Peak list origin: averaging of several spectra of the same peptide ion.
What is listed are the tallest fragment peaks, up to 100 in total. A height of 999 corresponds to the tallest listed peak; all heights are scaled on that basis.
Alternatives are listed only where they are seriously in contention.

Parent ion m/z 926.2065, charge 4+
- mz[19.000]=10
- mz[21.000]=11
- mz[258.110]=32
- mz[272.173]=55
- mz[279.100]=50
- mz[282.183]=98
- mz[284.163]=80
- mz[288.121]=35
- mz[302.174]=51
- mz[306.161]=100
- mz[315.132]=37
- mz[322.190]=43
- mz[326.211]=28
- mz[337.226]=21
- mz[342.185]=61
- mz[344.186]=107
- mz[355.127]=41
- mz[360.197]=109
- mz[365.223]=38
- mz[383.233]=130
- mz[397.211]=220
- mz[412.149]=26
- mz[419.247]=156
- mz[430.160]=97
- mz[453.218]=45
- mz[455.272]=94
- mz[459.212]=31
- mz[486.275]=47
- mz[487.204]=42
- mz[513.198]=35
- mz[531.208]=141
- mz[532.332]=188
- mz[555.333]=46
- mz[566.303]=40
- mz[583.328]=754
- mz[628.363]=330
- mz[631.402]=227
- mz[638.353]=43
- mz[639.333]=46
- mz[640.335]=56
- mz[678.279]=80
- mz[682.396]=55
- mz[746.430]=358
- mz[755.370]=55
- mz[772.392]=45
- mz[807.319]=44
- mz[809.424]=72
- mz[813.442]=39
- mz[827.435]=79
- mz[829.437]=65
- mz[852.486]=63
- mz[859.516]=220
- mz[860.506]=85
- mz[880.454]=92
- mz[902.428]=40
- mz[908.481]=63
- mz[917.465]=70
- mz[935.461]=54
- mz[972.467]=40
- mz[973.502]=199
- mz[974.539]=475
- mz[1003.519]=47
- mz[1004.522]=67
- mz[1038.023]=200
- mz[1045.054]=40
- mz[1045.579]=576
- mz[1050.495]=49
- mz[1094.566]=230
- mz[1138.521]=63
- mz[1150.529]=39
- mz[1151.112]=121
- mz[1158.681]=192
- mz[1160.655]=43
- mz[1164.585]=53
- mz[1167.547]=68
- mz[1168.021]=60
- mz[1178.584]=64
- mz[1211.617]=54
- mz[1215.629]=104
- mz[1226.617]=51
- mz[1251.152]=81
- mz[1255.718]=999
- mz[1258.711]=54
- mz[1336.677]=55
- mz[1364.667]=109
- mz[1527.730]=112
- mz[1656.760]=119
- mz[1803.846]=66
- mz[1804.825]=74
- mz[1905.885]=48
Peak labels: 258.110 (EQ internal) | 279.100 (YD internal) | 282.183 (PLA internal) | 284.163 (b(3)-H2O+) | 288.121 (TGE internal) | 302.174 (b(3)+) | 306.161 (y(2)+) | 315.132 (GEQ internal) | 383.233 (b(4)-H2O+) | 397.211 (PLAD internal) | 419.247 (y(3)+) | 430.160 (GEQD internal) | 532.332 (y(4)+) | 628.363 (y(11)++) | 631.402 (y(5)+) | 640.335 (b(6)-H2O+) | 746.430 (y(6)+) | 755.370 (b(7)-NH3+) | 772.392 (b(7)+) | 859.516 (y(7)+) | 860.506 (y(7)+ M+1) | 902.428 (b(14)++) | 935.461 (b(8)+) | 972.467 (b(16)-H2O++) | 974.539 (y(8)+) | 1045.579 (y(9)+) | 1050.495 (b(9)+) | 1158.681 (y(10)+) | 1178.584 (b(10)+) | 1255.718 (y(11)+) | 1336.677 (a(11)+) | 1364.667 (b(11)+) | 1527.730 (b(12)+) | 1656.760 (b(13)+) | 1803.846 (b(14)+) | 1804.825 (b(14)+ M+1)
Plausible peptides: {"TLSVEQNYDKWYEFTGEQDLPLADLDVILMR": "99%"}
PTMs: none
Elemental formula: C167H253N39O54S
Matched intensity: 57%
Stretches of unproven order: T1-S3, V4-N7, T15-L20, M30-R31

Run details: The analysed material came from Escherichia coli. How were the ions fragmented? By HCD.